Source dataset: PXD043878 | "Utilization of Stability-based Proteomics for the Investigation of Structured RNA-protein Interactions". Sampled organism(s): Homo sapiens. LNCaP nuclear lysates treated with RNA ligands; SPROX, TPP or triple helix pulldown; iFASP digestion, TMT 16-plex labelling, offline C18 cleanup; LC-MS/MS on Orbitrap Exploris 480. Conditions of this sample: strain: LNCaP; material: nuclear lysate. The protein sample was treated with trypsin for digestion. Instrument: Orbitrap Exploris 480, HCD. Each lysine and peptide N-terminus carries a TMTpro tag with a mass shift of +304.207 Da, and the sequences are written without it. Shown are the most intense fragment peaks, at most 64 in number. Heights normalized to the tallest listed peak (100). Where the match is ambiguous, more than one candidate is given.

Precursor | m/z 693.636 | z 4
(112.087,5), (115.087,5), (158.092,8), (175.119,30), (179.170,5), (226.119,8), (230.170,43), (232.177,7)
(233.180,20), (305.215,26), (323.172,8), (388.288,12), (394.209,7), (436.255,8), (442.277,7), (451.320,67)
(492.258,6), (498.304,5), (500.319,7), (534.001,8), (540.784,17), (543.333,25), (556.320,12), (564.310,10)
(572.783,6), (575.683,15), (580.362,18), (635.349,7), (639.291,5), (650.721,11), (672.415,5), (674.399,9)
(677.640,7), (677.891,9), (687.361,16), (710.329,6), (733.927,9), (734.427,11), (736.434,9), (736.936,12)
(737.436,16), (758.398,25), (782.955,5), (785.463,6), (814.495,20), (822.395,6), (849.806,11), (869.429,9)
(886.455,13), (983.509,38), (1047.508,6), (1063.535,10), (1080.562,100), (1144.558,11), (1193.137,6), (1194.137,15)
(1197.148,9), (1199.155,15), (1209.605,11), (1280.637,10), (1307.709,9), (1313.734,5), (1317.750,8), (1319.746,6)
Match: KEEKAEPPQAM[Oxidation]NALMR 55%; else KEEKAEPPQAMNALM[Oxidation]R 35%
Protein: Interleukin enhancer-binding factor 3 (ILF3, Q12906) | Protein positions: 393-408
What each peak is (first sequence): {"175.119": "y1", "822.395": "y7", "1047.508": "y9", "1144.558": "y10", "572.783": "y10 2+", "498.304": "b3 2+", "500.319": "b5 3+", "814.495": "b6 2+", "543.333": "b6 3+", "575.683": "b7 3+", "650.721": "b9 3+", "674.399": "b10 3+", "158.092": "y1-NH3", "687.361": "y6-CH4SO", "758.398": "y7-CH4SO", "886.455": "y8-CH4SO", "983.509": "y9-CH4SO", "1080.562": "y10-CH4SO", "540.784": "y10-CH4SO 2+", "1209.605": "y11-CH4SO", "1280.637": "y12-CH4SO", "677.640": "precursor-CH4SO 4+", "112.087": "Imm-R-NH3", "305.215": "tag ion", "677.891": "precursor-CH4SO 4+ iso1"}